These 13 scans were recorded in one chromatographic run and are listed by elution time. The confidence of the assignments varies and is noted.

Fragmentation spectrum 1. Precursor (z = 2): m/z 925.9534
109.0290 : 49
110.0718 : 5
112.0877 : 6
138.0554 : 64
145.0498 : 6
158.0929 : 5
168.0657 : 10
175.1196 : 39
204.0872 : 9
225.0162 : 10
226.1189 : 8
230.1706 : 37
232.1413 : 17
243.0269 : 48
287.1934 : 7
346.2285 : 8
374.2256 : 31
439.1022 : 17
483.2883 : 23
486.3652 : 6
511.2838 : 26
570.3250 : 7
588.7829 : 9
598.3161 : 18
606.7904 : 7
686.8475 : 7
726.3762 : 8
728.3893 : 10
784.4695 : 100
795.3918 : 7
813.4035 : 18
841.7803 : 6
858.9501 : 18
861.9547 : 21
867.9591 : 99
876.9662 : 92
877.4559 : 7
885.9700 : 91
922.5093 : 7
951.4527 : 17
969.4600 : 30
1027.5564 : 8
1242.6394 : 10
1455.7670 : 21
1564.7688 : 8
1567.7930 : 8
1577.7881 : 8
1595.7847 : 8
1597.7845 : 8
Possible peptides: {"[+229.1629]-GSHSQSSS[+79.9663]PGALTLGR": 0.95}
Explained intensity: 47%; Bond coverage: 9 of 15; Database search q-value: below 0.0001; Precursor neutral mass: 1849.892 Da
Assigned peaks: 110.0718 (imm H); 112.0877 (imm R-NH3); 158.0929 (y1-NH3); 175.1196 (y1); 226.1189 (internal PGA); 230.1706 (cleaved tag); 232.1413 (y2); 287.1934 (b1); 346.2285 (a2); 374.2256 (b2); 483.2883 (a3); 511.2838 (b3); 570.3250 (a4); 598.3161 (b4); 726.3762 (b5); 784.4695 (y8); 795.3918 (b6-H2O); 813.4035 (b6); 876.9662 (prec-H3PO4 2+); 969.4600 (b8-H3PO4); 1027.5564 (y11-H3PO4); 1242.6394 (y13-H3PO4)

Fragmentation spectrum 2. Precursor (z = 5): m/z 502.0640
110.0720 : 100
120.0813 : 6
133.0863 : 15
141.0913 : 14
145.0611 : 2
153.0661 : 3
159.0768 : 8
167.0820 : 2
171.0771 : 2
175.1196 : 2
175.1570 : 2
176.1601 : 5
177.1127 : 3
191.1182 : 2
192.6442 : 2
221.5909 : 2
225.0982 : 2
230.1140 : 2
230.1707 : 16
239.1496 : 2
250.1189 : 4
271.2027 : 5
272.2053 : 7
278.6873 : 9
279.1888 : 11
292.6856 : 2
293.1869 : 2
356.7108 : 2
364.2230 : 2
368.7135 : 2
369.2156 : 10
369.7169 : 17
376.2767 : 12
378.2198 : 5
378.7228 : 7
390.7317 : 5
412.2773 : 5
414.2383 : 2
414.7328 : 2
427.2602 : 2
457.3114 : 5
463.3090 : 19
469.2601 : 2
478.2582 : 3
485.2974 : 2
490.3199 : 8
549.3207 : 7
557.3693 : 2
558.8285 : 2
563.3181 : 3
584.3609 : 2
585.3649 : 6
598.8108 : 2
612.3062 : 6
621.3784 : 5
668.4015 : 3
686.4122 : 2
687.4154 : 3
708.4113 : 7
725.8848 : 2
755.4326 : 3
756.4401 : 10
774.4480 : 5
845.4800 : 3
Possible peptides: {"[+229.1629]-S[+79.9663]LPDRTPFHTSLHSGTSK[+229.1629]": 0.85, "[+229.1629]-SLPDRT[+79.9663]PFHTSLHSGTSK[+229.1629]": 0.10}
Positional isomers that this scan does not fully resolve.
Explained intensity: 48%; Bond coverage: 5 of 17; Precursor neutral mass: 2505.284 Da
Assigned peaks (first sequence): 110.0720 (imm H); 120.0813 (imm F); 145.0611 (internal SG); 159.0768 (internal GT); 225.0982 (internal HS); 230.1707 (cleaved tag); 376.2767 (y1); 390.7317 (b5-H3PO4 2+); 412.2773 (b2-H3PO4); 463.3090 (y2); 563.3181 (b8-H3PO4 2+); 612.3062 (b8 2+); 621.3784 (y4); 708.4113 (y5); 725.8848 (b11-H3PO4 2+)

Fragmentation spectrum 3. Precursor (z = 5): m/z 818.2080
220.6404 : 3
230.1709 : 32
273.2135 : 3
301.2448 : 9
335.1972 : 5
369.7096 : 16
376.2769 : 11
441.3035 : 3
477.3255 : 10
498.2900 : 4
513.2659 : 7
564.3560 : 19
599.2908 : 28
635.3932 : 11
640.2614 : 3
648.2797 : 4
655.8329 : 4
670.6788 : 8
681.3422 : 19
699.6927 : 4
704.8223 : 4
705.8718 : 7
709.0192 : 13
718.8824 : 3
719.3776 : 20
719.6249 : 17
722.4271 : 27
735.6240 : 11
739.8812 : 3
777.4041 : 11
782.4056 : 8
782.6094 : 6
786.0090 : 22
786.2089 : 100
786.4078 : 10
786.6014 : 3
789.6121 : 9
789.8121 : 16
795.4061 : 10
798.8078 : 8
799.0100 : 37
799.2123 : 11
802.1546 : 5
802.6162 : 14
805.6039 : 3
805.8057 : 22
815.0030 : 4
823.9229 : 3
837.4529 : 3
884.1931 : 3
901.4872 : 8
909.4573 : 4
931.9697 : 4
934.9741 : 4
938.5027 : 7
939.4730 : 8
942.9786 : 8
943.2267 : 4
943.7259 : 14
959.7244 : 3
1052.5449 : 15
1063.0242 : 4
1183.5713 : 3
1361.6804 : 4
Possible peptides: {"[+229.1629]-ERPGS[+79.9663]TGEGDLVSLRENDM[+15.9949]K[+229.1629]PPDNTDSASTK[+229.1629]": 0.80, "[+229.1629]-ERPGST[+79.9663]GEGDLVSLRENDM[+15.9949]K[+229.1629]PPDNTDSASTK[+229.1629]": 0.10}
Positional isomers that this scan does not fully resolve.
Precursor neutral mass: 4086.004 Da
Assigned peaks (first sequence): 230.1709 (cleaved tag); 335.1972 (b4 2+); 369.7096 (b5-H3PO4 2+); 376.2769 (y1); 477.3255 (y2); 498.2900 (b2-NH3); 513.2659 (b8-H3PO4 2+); 564.3560 (y3); 599.2908 (b10-H3PO4 2+); 635.3932 (y4); 640.2614 (internal PPDNTD); 648.2797 (b10 2+); 655.8329 (b11-H3PO4 2+); 681.3422 (y11 2+); 704.8223 (b11 2+); 722.4271 (y5); 837.4529 (y6); 938.5027 (y7); 1052.5449 (y8); 1361.6804 (y11)

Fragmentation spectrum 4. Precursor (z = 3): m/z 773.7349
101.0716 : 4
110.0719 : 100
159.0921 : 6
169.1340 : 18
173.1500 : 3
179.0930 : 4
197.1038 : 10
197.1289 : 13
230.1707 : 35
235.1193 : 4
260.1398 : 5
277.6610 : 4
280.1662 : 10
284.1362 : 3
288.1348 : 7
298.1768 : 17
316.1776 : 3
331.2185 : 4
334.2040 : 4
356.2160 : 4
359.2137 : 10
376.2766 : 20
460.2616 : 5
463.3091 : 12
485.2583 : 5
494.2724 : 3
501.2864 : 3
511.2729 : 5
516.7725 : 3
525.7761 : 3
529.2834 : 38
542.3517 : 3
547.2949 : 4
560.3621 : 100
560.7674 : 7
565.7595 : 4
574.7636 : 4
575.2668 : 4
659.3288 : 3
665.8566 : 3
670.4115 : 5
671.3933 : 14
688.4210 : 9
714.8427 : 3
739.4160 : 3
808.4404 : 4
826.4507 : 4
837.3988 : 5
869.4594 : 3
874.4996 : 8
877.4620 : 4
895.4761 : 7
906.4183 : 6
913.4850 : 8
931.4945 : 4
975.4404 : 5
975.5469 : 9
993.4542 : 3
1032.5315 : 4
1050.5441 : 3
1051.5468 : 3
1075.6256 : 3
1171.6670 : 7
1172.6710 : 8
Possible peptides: {"[+229.1629]-ETS[+79.9663]PISSHPVTWQPSK[+229.1629]": 0.95}
Explained intensity: 83%; Bond coverage: 10 of 15; Precursor neutral mass: 2318.183 Da
Assigned peaks: 101.0716 (imm Q); 110.0719 (imm H); 159.0921 (imm W); 169.1340 (internal PV-CO); 197.1289 (internal PV); 230.1707 (cleaved tag); 235.1193 (internal HP); 260.1398 (internal TW-CO); 280.1662 (internal PIS-H2O); 288.1348 (internal TW); 298.1768 (internal PIS); 331.2185 (a1); 359.2137 (b1); 376.2766 (y1); 460.2616 (b2); 463.3091 (y2); 525.7761 (b8-H3PO4 2+); 529.2834 (b3-H3PO4); 542.3517 (y3-H2O); 560.3621 (y3); 565.7595 (b8-H2O 2+); 574.7636 (b8 2+); 575.2668 (b8 2+ M+1); 670.4115 (y4-H2O); 671.3933 (y4-NH3); 688.4210 (y4); 739.4160 (b5-H3PO4); 826.4507 (b6-H3PO4); 837.3988 (b5); 874.4996 (y5); 906.4183 (b6-H2O); 913.4850 (b7-H3PO4); 975.5469 (y6); 993.4542 (b7-H2O); 1050.5441 (b8-H3PO4); 1051.5468 (b8-H3PO4 M+1); 1171.6670 (y8); 1172.6710 (y8 M+1)

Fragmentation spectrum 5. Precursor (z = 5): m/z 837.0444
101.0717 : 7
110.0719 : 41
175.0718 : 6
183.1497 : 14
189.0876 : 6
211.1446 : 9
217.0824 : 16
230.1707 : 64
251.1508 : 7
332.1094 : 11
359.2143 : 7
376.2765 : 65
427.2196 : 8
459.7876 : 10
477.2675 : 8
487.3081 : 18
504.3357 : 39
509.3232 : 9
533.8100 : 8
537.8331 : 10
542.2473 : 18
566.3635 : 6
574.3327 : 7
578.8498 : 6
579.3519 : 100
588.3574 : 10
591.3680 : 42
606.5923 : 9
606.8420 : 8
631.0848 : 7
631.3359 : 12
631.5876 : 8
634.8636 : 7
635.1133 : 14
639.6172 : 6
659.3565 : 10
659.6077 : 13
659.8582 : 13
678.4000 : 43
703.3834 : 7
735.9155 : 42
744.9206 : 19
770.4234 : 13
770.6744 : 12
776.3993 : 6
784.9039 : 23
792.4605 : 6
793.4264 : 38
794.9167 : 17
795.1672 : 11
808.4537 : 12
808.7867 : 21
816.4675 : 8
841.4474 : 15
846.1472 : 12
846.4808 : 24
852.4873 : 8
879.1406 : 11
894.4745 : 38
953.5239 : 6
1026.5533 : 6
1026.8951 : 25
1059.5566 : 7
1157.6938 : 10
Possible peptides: {"[+229.1629]-ETTK[+229.1629]VGT[+79.9663]PTDIHSEK[+229.1629]ELPITNDITDSSQK[+229.1629]": 0.80, "[+229.1629]-ETTK[+229.1629]VGTPT[+79.9663]DIHSEK[+229.1629]ELPITNDITDSSQK[+229.1629]": 0.05}
Positional isomers that this scan does not fully resolve.
Precursor neutral mass: 4180.186 Da
Assigned peaks (first sequence): 101.0717 (imm Q); 110.0719 (imm H); 175.0718 (internal SS); 183.1497 (internal LP-CO); 189.0876 (internal TD-CO); 211.1446 (internal LP); 217.0824 (internal TD); 230.1707 (cleaved tag); 251.1508 (internal IH); 359.2143 (b1); 376.2765 (y1); 427.2196 (internal PTDI); 459.7876 (b4 2+); 487.3081 (y2-NH3); 504.3357 (y2); 509.3232 (b5 2+); 537.8331 (b6 2+); 579.3519 (b7-H3PO4 2+); 591.3680 (y3); 678.4000 (y4); 703.3834 (internal SEK[+229.1629]E); 735.9155 (b10-H3PO4 2+); 776.3993 (y5-NH3); 784.9039 (b10 2+); 792.4605 (b11-H3PO4 2+); 793.4264 (y5); 841.4474 (b11 2+); 894.4745 (y6); 1157.6938 (b7-H3PO4)

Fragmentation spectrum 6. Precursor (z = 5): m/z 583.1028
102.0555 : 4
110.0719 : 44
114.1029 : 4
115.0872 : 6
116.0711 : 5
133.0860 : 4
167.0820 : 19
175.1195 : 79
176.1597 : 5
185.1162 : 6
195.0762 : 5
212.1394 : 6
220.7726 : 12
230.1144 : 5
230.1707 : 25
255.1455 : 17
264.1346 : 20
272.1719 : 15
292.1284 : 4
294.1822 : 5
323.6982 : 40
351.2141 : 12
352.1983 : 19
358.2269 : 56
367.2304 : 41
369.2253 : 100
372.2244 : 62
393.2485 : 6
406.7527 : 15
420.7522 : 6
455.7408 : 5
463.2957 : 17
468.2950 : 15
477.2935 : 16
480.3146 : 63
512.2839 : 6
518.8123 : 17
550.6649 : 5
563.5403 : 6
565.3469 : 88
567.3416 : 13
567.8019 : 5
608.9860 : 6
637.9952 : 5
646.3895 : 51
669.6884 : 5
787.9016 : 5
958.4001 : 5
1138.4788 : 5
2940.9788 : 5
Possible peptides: {"[+229.1629]-HLPS[+79.9663]PPLTQEM[+15.9949]DLHSIAGPPVPPR": 0.90}
Explained intensity: 73%; Bond coverage: 7 of 23; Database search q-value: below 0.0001; Precursor neutral mass: 2910.478 Da
Assigned peaks: 102.0555 (imm E); 110.0719 (imm H); 175.1195 (y1); 185.1162 (y3 2+); 230.1144 (internal TQ); 230.1707 (cleaved tag); 255.1455 (y2-NH3); 272.1719 (y2); 294.1822 (internal PPV); 323.6982 (b4-H3PO4 2+); 351.2141 (y3-H2O); 352.1983 (y3-NH3); 367.2304 (b1); 369.2253 (y3); 372.2244 (b5-H3PO4 2+); 420.7522 (b6-H3PO4 2+); 468.2950 (y4); 477.2935 (b7-H3PO4 2+); 480.3146 (b2); 565.3469 (y5); 567.8019 (b8-H2O 2+); 646.3895 (b4-H3PO4)

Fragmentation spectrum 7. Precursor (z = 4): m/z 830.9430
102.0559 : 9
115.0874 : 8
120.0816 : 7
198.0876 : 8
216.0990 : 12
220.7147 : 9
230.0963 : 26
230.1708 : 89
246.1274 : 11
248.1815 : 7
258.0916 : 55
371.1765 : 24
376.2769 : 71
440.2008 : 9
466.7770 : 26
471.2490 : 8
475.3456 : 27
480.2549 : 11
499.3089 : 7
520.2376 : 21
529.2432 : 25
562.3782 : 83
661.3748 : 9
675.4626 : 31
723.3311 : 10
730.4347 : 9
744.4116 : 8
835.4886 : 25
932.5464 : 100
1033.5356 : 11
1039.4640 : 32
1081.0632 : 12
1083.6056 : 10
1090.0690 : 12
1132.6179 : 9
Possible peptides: {"[+229.1629]-SLS[+79.9663]GSTNTVSSEGVTK[+229.1629]DSIPC[+57.0215]LSVK[+229.1629]": 0.45, "[+229.1629]-S[+79.9663]LSGSTNTVSSEGVTK[+229.1629]DSIPC[+57.0215]LSVK[+229.1629]": 0.25, "[+229.1629]-SLSGST[+79.9663]NTVSSEGVTK[+229.1629]DSIPC[+57.0215]LSVK[+229.1629]": 0.20}
Positional isomers that this scan does not fully resolve.
Precursor neutral mass: 3319.743 Da
Assigned peaks (first sequence): 102.0559 (imm E); 198.0876 (internal TN-H2O); 216.0990 (internal TN); 230.0963 (internal PC[+57.0215]-CO); 230.1708 (cleaved tag); 258.0916 (internal PC[+57.0215]); 371.1765 (internal IPC[+57.0215]); 376.2769 (y1); 466.7770 (y6 2+); 475.3456 (y2); 499.3089 (b3-H3PO4); 562.3782 (y3); 661.3748 (internal TK[+229.1629]DS); 675.4626 (y4); 723.3311 (b5-H2O); 744.4116 (b6-H3PO4); 835.4886 (y5); 932.5464 (y6); 1039.4640 (b8-H2O)

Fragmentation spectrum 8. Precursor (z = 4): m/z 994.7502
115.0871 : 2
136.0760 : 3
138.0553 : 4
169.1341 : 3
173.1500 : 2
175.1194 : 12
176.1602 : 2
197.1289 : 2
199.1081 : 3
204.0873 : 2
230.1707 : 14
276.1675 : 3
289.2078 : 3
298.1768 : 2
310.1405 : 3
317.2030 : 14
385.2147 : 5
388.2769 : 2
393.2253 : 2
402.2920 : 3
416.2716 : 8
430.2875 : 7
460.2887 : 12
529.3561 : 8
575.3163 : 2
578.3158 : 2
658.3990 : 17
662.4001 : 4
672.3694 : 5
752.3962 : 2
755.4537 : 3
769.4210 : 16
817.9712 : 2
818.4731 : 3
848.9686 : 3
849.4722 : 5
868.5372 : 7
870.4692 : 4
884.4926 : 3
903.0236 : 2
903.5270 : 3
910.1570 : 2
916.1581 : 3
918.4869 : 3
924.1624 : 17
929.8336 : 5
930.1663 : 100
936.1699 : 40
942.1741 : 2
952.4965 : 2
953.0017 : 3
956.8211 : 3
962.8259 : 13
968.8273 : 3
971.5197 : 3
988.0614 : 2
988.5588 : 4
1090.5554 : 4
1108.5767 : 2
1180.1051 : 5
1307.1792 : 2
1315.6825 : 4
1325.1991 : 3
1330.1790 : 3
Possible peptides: {"[+229.1629]-SVIEPLPVTPTRDVATS[+79.9663]PIS[+79.9663]PTENNTTPPDALTR": 0.60, "[+229.1629]-SVIEPLPVTPTRDVATS[+79.9663]PISPT[+79.9663]ENNTTPPDALTR": 0.15, "[+229.1629]-SVIEPLPVTPTRDVAT[+79.9663]SPIS[+79.9663]PTENNTTPPDALTR": 0.10}
Positional isomers that this scan does not fully resolve.
Precursor neutral mass: 3974.972 Da
Assigned peaks (first sequence): 175.1194 (y1); 230.1707 (cleaved tag); 276.1675 (y2); 289.2078 (a1); 298.1768 (internal PVT); 310.1405 (internal PPD); 317.2030 (b1); 385.2147 (y7 2+); 388.2769 (a2); 416.2716 (b2); 460.2887 (y4); 529.3561 (b3); 575.3163 (y5); 658.3990 (b4); 672.3694 (y6); 752.3962 (y7-NH3); 755.4537 (b5); 769.4210 (y7); 817.9712 (b13 2+); 818.4731 (b13 2+ M+1); 868.5372 (b6); 870.4692 (y8); 903.0236 (b15 2+); 903.5270 (b15 2+ M+1); 971.5197 (y9); 988.0614 (b17-H3PO4 2+); 988.5588 (b17-H3PO4 2+ M+1)

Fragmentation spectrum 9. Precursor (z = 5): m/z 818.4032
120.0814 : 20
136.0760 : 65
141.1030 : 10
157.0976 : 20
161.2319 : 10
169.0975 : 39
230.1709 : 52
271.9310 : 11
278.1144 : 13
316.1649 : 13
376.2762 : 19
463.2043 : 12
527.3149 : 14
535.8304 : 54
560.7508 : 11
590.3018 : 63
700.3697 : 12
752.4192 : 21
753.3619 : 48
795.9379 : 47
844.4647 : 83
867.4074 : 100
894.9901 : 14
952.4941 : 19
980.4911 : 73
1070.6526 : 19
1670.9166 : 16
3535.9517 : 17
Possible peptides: {"[+229.1629]-SGSEYNLPAFM[+15.9949]SLYS[+79.9663]PTETPSGSSTTPSSGRPLK[+229.1629]": 0.55, "[+229.1629]-SGSEYNLPAFM[+15.9949]SLY[+79.9663]SPTETPSGSSTTPSSGRPLK[+229.1629]": 0.15, "[+229.1629]-SGSEYNLPAFM[+15.9949]S[+79.9663]LYSPTETPSGSSTTPSSGRPLK[+229.1629]": 0.15, "[+229.1629]-SGSEYNLPAFM[+15.9949]SLYSPT[+79.9663]ETPSGSSTTPSSGRPLK[+229.1629]": 0.05}
Positional isomers that this scan does not fully resolve.
Precursor neutral mass: 4086.980 Da
Assigned peaks (first sequence): 120.0814 (imm F); 136.0760 (imm Y); 141.1030 (internal PA-CO); 169.0975 (internal PA); 230.1709 (cleaved tag); 278.1144 (internal YN); 316.1649 (internal PAF); 376.2762 (y1); 463.2043 (internal PAFM[+15.9949]); 527.3149 (y8-NH3 2+); 535.8304 (y8 2+); 590.3018 (b4); 752.4192 (y13 2+); 753.3619 (b5); 795.9379 (y14 2+); 844.4647 (y15 2+); 867.4074 (b6); 894.9901 (y16 2+); 952.4941 (a7); 980.4911 (b7); 1070.6526 (y8)

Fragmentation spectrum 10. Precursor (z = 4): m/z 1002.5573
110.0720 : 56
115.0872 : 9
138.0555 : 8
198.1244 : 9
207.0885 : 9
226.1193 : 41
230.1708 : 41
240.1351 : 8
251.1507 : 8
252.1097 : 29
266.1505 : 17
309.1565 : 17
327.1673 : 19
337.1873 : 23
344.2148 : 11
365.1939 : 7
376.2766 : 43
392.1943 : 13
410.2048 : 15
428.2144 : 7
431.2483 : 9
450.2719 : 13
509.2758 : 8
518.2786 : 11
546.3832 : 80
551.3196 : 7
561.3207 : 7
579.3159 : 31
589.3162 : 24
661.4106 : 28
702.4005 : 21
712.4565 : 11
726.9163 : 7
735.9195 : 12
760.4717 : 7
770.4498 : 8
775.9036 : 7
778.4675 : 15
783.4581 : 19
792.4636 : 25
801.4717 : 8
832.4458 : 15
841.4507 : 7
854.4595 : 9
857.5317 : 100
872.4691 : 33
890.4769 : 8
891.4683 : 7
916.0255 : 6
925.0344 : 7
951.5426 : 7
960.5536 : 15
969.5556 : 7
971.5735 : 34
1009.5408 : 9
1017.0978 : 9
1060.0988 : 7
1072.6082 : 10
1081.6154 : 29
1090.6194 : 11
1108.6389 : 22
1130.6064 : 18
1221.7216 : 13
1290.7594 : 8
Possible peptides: {"[+229.1629]-NSSAITSPK[+229.1629]GS[+79.9663]LPPAALEPQTTVIHNPVDGIK[+229.1629]": 0.45, "[+229.1629]-NSSAITS[+79.9663]PK[+229.1629]GSLPPAALEPQTTVIHNPVDGIK[+229.1629]": 0.40, "[+229.1629]-NSSAIT[+79.9663]SPK[+229.1629]GSLPPAALEPQTTVIHNPVDGIK[+229.1629]": 0.15}
Positional isomers that this scan does not fully resolve.
Precursor neutral mass: 4006.200 Da
Assigned peaks (first sequence): 110.0720 (imm H); 198.1244 (internal PQ-CO); 226.1193 (internal PQ); 230.1708 (cleaved tag); 240.1351 (internal PAA); 251.1507 (internal IH); 252.1097 (internal HN); 266.1505 (internal PPA); 309.1565 (internal PQT-H2O); 327.1673 (internal PQT); 337.1873 (internal PPAA); 344.2148 (b1); 365.1939 (internal IHN); 376.2766 (y1); 428.2144 (internal PQTT); 431.2483 (b2); 450.2719 (internal PPAAL); 518.2786 (b3); 546.3832 (y3); 561.3207 (a4); 579.3159 (internal PPAALE); 589.3162 (b4); 661.4106 (y4); 702.4005 (b5); 735.9195 (b11-H3PO4 2+); 760.4717 (y5); 775.9036 (b11-H2O 2+); 792.4636 (b12-H3PO4 2+); 832.4458 (b12-H2O 2+); 841.4507 (b12 2+); 857.5317 (y6); 872.4691 (b7-H2O); 890.4769 (b7); 925.0344 (b15-H3PO4 2+); 960.5536 (b16-H3PO4 2+); 971.5735 (y7); 1009.5408 (b16 2+); 1017.0978 (b17-H3PO4 2+); 1081.6154 (b18-H3PO4 2+); 1090.6194 (y8-H2O); 1108.6389 (y8); 1130.6064 (b18 2+); 1221.7216 (y9)

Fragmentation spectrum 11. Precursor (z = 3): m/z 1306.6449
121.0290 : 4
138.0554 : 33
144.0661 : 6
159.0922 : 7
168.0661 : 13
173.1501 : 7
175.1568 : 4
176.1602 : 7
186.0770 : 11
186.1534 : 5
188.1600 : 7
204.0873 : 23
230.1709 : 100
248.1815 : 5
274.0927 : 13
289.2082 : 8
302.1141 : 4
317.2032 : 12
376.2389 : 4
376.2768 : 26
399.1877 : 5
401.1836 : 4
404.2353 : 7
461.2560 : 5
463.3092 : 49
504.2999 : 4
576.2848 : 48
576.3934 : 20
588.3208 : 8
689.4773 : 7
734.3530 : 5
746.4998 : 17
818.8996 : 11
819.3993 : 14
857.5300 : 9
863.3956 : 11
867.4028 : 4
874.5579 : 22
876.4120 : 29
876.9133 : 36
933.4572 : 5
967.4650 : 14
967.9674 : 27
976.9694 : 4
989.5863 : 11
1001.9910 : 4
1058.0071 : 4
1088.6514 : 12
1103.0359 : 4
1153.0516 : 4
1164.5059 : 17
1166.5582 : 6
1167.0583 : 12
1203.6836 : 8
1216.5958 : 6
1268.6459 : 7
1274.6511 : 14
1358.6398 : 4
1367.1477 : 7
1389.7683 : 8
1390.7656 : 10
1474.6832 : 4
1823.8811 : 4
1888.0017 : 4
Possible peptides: {"[+229.1629]-SSGDGTEWDK[+229.1629]DDLS[+79.9663]PTAEVWDVDQGLISK[+229.1629]": 0.98}
Explained intensity: 73%; Bond coverage: 19 of 28; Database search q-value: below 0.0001; Precursor neutral mass: 3916.913 Da
Assigned peaks: 159.0922 (imm W); 230.1709 (cleaved tag); 289.2082 (a1); 302.1141 (internal WD); 317.2032 (b1); 376.2389 (a2); 376.2768 (y1); 399.1877 (internal PTAE); 401.1836 (internal VWD); 404.2353 (b2); 461.2560 (b3); 463.3092 (y2); 576.2848 (b4); 576.3934 (y3); 588.3208 (internal DK[+229.1629]D); 689.4773 (y4); 734.3530 (b6); 746.4998 (y5); 818.8996 (b11 2+); 819.3993 (b11 2+ M+1); 857.5300 (y6-NH3); 863.3956 (b7); 867.4028 (b12-H2O 2+); 874.5579 (y6); 876.4120 (b12 2+); 876.9133 (b12 2+ M+1); 967.4650 (b14-H3PO4 2+); 967.9674 (b14-H3PO4 2+ M+1); 989.5863 (y7); 1088.6514 (y8); 1164.5059 (b9); 1166.5582 (b18-H3PO4 2+); 1167.0583 (b18-H3PO4 2+ M+1); 1203.6836 (y9); 1389.7683 (y10); 1390.7656 (y10 M+1)

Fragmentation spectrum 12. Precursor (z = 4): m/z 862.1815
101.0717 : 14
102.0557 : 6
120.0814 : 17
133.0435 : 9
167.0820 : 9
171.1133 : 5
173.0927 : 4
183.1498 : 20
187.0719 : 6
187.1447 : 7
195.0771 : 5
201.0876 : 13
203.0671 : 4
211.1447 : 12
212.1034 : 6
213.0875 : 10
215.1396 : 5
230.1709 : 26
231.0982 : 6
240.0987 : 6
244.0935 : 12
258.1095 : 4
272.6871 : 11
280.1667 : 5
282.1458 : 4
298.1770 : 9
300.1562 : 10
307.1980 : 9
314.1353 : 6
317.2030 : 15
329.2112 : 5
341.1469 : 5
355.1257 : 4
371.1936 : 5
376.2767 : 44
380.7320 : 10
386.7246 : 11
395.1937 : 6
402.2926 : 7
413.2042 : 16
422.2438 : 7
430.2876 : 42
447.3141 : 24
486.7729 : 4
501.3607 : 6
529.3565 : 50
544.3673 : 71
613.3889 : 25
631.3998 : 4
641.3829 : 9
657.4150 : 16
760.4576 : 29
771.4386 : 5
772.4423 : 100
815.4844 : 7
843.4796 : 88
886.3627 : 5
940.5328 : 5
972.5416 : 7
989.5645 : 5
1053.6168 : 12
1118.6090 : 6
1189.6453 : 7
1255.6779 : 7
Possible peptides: {"[+229.1629]-SLVQDAPLSDC[+57.0215]TETIEGLAEQTFS[+79.9663]PAK[+229.1629]": 0.99}
Explained intensity: 89%; Bond coverage: 12 of 26; Precursor neutral mass: 3444.697 Da
Assigned peaks: 101.0717 (imm Q); 102.0557 (imm E); 120.0814 (imm F); 133.0435 (imm C(cam)); 171.1133 (internal GL); 173.0927 (internal AE-CO); 183.1498 (internal PL-CO); 187.0719 (internal DA); 187.1447 (internal TI-CO); 201.0876 (internal AE); 203.0671 (internal SD); 211.1447 (internal PL); 213.0875 (internal TE-H2O); 215.1396 (internal TI); 230.1709 (cleaved tag); 231.0982 (internal TE); 240.0987 (internal EQ-H2O); 244.0935 (internal QD); 258.1095 (internal EQ); 272.6871 (y3 2+); 280.1667 (internal PLS-H2O); 282.1458 (internal IEG-H2O); 298.1770 (internal PLS); 300.1562 (internal IEG); 307.1980 (y4-H3PO4 2+); 317.2030 (b1); 371.1936 (internal EGLA); 376.2767 (y1); 380.7320 (y5-H3PO4 2+); 402.2926 (a2); 413.2042 (internal PLSD); 430.2876 (b2); 447.3141 (y2); 501.3607 (a3); 529.3565 (b3); 544.3673 (y3); 613.3889 (y4-H3PO4); 657.4150 (b4); 760.4576 (y5-H3PO4); 772.4423 (b5); 815.4844 (a6); 843.4796 (b6); 940.5328 (b7); 989.5645 (y7-H3PO4); 1053.6168 (b8); 1118.6090 (y8-H3PO4); 1189.6453 (y9-H3PO4); 1255.6779 (b10)

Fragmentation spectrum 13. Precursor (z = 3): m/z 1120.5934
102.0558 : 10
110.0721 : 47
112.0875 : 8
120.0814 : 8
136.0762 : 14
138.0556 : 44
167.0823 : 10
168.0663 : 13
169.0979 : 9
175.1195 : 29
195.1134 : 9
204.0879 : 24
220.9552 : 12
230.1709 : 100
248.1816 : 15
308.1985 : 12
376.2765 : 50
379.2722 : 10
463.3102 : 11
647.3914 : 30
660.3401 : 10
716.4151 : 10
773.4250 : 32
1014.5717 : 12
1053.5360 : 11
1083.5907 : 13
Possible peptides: {"[+229.1629]-ETEALLQSIGISPEPPLVPTPM[+15.9949]S[+79.9663]PSSK[+229.1629]": 0.80, "[+229.1629]-ETEALLQSIGISPEPPLVPT[+79.9663]PM[+15.9949]SPSSK[+229.1629]": 0.05}
Positional isomers that this scan does not fully resolve.
Precursor neutral mass: 3358.758 Da
Assigned peaks (first sequence): 102.0558 (imm E); 230.1709 (cleaved tag); 308.1985 (internal PPL); 376.2765 (y1); 463.3102 (y2); 647.3914 (y4); 660.3401 (b4); 716.4151 (y5-H3PO4); 773.4250 (b5); 1014.5717 (b7); 1083.5907 (b8-H2O)

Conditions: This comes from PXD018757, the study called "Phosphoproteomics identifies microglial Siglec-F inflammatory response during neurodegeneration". Sample source (organism): Mus musculus. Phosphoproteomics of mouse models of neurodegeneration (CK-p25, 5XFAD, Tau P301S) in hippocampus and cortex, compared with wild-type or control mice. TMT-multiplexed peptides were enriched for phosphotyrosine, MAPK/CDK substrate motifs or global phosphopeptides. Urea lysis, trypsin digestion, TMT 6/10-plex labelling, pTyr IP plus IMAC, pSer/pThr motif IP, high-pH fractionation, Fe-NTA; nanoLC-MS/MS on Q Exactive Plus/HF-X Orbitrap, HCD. The sample: method: TMT labelled, phosphopeptide enrichment, LC-MS/MS. Protein cleavage by trypsin. Note that fragmentation was by HCD.